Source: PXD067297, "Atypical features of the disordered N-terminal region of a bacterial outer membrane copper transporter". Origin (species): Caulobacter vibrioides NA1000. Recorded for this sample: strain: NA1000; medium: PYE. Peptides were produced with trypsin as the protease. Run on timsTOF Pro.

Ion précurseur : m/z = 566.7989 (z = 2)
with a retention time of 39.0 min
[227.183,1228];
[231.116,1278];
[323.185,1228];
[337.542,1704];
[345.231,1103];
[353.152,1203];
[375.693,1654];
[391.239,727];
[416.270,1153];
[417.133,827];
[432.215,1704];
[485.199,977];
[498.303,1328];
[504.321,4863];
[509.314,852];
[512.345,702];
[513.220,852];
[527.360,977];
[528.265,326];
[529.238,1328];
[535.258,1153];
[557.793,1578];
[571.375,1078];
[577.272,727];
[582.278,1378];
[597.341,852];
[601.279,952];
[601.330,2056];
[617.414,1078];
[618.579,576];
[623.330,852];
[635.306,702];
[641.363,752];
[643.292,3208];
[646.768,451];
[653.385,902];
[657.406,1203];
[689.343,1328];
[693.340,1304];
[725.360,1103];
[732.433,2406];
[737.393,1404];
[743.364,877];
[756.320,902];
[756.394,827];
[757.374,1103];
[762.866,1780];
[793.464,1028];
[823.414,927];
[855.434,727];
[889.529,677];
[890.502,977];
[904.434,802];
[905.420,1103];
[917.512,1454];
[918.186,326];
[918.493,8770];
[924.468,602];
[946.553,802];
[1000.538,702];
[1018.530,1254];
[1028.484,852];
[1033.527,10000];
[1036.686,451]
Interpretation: VDGQ[Deamidated]DLLIMK
Assignment confidence: 95%
Formula: C49H85N11O17S; Calculated mass: 1131.5846 Da; Precursor mass error: -1.2 ppm; Share of listed intensity explained: 33%; Bond coverage: 7 of 9; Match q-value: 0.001; Organism: Caulobacter vibrioides; Observed mass: 1131.583 Da; Residues the ladder does not order: G3-Q4, M9-K10
Ion assignments:
391.239 y3
504.321 y4
617.414 y5
732.433 y6
918.493 y8
1033.527 y9
855.434 b8
557.793 precursor-H2O^2